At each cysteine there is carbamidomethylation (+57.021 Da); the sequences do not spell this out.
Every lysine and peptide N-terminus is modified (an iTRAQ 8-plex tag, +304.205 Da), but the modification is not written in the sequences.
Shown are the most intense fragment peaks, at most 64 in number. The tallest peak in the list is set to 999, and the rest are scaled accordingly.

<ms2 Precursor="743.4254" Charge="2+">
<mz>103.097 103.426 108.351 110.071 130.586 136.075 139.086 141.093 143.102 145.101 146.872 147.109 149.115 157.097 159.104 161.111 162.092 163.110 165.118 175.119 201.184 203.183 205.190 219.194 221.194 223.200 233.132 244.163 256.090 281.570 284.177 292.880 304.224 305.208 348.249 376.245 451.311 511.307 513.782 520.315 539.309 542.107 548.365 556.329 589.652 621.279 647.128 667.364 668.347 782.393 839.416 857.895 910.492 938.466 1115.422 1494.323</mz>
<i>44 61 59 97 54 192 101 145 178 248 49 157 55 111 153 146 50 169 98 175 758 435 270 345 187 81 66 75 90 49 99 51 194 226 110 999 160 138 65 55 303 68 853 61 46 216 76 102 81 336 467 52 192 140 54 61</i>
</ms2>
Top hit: AYQDGVPK [99%]
Monoisotopic mass: 1484.8449 Da; Error: -5.8 ppm; Bond coverage: 7 of 7; Species: Phaeodactylum tricornutum; Neutral mass: 1484.836 Da; Order not fixed by the main ion series: none
Fragment matches:
ion	m/z
imm(Y)	136.075
intact tag	305.208
a1	348.249
b1	376.245
y1	451.311
a2	511.307
b2	539.309
y2	548.365
b3	667.364
b4	782.393
b5	839.416
b6	938.466

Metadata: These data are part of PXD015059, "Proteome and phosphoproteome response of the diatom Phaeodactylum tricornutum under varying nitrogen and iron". Species of origin: Phaeodactylum tricornutum. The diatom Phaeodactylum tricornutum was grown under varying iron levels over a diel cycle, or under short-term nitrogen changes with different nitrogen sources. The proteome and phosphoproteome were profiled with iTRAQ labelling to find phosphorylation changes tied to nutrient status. Sample conditions: material: cells. Protein digestion was performed with trypsin. MS/MS acquired on LTQ Orbitrap Velos.